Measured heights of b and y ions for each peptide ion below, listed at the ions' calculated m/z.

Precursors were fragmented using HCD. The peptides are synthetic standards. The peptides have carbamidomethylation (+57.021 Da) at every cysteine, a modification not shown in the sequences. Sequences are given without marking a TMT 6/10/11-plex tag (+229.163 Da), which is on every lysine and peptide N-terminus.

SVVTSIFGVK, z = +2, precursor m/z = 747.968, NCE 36
317.20	579	b1
376.28	999	y1
416.27	879	b2
475.34	180	y2
515.34	779	b3
532.37	699	y3
616.39	470	b4
679.43	929	y4
703.42	619	b5
792.52	270	y5
816.50	440	b6
879.55	400	y6
963.57	330	b7
980.60	659	y7
1020.59	320	b8
1079.67	430	y8
1119.66	250	b9
1178.73	180	y9

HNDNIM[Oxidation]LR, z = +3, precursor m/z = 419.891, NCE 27
175.12	140	y1
184.12	90	b1(2+)
241.14	240	b2(2+)
274.66	70	y4(2+)
288.20	220	y2
298.65	999	b3(2+)
355.67	569	b4(2+)
367.23	400	b1
412.22	110	b5(2+)
435.24	549	y3
446.22	50	y7(2+)
481.27	90	b2
485.73	50	b6(2+)
548.32	210	y4
596.30	130	b3
662.37	170	y5
710.34	200	b4
777.39	70	y6

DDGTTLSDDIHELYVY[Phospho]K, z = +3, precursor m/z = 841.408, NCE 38
345.20	150	b1
376.28	849	y1
460.22	350	b2
618.29	160	b4
619.31	559	y2
630.82	130	y7(2+)
687.36	40	y8(2+)
700.33	330	b11(2+)
718.37	490	y3
719.34	440	b5
764.85	370	b12(2+)
821.39	60	b13(2+)
832.42	210	b6
881.44	729	y4
919.46	60	b7
994.52	460	y5
1034.48	160	b8
1123.56	120	y6
1149.51	999	b9
1260.62	50	y7
1262.59	400	b10

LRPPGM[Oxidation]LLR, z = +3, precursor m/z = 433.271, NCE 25
175.12	999	y1
250.18	333	b2(2+)
400.23	333	y7(2+)
505.80	666	b7(2+)
562.35	999	b8(2+)

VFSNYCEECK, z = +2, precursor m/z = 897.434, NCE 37
329.24	999	b1
376.28	400	y1
476.31	440	b2
536.31	500	y2
563.34	270	b3
665.35	340	y3
677.38	420	b4
794.39	220	y4
840.45	220	b5
954.42	370	y5
1000.48	170	b6
1117.49	220	y6
1129.52	180	b7
1231.53	160	y7
1258.56	140	b8
1318.56	240	y8
1418.59	50	b9
1465.63	300	y9

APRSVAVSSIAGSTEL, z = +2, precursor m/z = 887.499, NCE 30
261.14	60	y2
301.21	200	b1
362.19	80	y3
449.22	20	y4
499.30	50	b8(2+)
506.25	20	y5
542.82	260	b9(2+)
577.28	80	y6
599.36	350	b10(2+)
634.88	609	b11(2+)
663.39	529	b12(2+)
690.37	20	y7
706.91	539	b13(2+)
740.46	30	b5
757.43	320	b14(2+)
811.50	40	b6
821.95	999	b15(2+)
910.57	110	b7
997.60	50	b8
1084.63	100	b9
1197.72	180	b10
1268.75	200	b11
1325.77	140	b12
1412.81	90	b13
1473.79	90	y15
1513.85	20	b14

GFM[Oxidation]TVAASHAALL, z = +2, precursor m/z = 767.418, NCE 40
132.10	24	y1
245.19	110	y2
287.19	171	b1
377.22	402	y8(2+)
434.26	353	b2
524.32	61	y5
574.29	402	b9(2+)
581.30	244	b3
609.81	219	b10(2+)
682.34	573	b4
781.41	548	b5
852.45	682	b6
923.49	682	b7
1010.52	999	b8

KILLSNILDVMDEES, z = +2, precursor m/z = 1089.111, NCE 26
235.09	10	y2
364.14	10	y3
479.16	20	y4
587.43	40	b1
610.20	60	y5
620.92	210	b7(2+)
677.47	230	b8(2+)
700.51	40	b2
709.27	30	y6
734.98	999	b9(2+)
784.51	769	b10(2+)
813.60	60	b3
824.30	20	y7
850.03	250	b11(2+)
907.55	549	b12(2+)
926.68	80	b4
937.38	30	y8
972.07	410	b13(2+)
1013.71	30	b5
1036.59	480	b14(2+)
1127.76	40	b6
1240.84	70	b7
1353.92	60	b8
1468.95	50	b9
1568.02	40	b10

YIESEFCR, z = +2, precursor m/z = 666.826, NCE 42
175.12	939	y1
335.15	170	y2
393.23	999	b1
482.22	549	y3
506.32	440	b2
611.26	80	y4
635.36	619	b3
698.29	440	y5
722.39	440	b4
827.34	180	y6
851.43	519	b5
940.42	210	y7
998.50	70	b6